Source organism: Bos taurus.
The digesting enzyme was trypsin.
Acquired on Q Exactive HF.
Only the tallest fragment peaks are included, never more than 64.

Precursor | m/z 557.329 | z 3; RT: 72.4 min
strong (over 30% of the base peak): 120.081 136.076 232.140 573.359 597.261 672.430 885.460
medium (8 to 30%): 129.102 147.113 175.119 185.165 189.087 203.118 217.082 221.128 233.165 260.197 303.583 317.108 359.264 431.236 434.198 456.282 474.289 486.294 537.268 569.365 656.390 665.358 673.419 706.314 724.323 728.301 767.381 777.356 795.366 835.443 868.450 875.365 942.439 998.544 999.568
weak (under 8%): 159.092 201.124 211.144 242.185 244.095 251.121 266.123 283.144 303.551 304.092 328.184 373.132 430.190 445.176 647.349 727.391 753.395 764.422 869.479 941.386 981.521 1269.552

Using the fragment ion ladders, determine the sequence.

Precursor m/z 557.329, charge 3+, neutral mass 1668.965 Da.

y ladder (C-terminus first), start = water + proton (19.018):
y1 147.113: +128.095 = K
y2 260.197: +113.084 = L/I
y3 359.264: +99.067 = V
y4 474.289: +115.025 = maybe D
y5 573.359: +99.070 = V
y6 672.430: +99.071 = V
Delta (MH+ - last y): 997.54 = a stretch that the mass alone does not identify

Reading the b ions from the N-terminus, with a proton (1.007) as the start:
b2 242.185: +241.178 = tentatively K + L/I, order unknown
b4 456.282: +214.097 = tentatively D + V, order unknown
b5 569.365: +113.083 = L/I
b6 656.390: +87.025 = S
b8 885.460: +229.070 = tentatively D + N, order unknown
b9 998.544: +113.084 = L/I

Putting the steps together: <241.178><214.097>LS<229.070>LVV<115.025>VLK. This is not a full sequence. L stands for leucine or isoleucine, which have the same mass.

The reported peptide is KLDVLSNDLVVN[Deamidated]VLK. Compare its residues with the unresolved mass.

KL accounts for the 241.178 gap (calc. 241.179).
DV accounts for the 214.097 gap (calc. 214.095).
ND accounts for the 229.070 gap (calc. 229.070).
N[Deamidated] accounts for the 115.025 gap (calc. 115.027).
Total: 1668.966 Da calculated, 1668.965 Da from the precursor.

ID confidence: confident
Fragment matches: 129.102 is y1-H2O; 147.113 is y1; 242.185 is b2; 260.197 is y2; 317.108 is SND internal; 328.184 is LDV internal; 359.264 is y3; 430.190 is LSND internal; 456.282 is b4; 474.289 is y4; 569.365 is b5; 573.359 is y5; 647.349 is b12-H2O++; 656.390 is b6; 672.430 is y6; 868.450 is b8-NH3; 885.460 is b8; 981.521 is b9-NH3; 998.544 is b9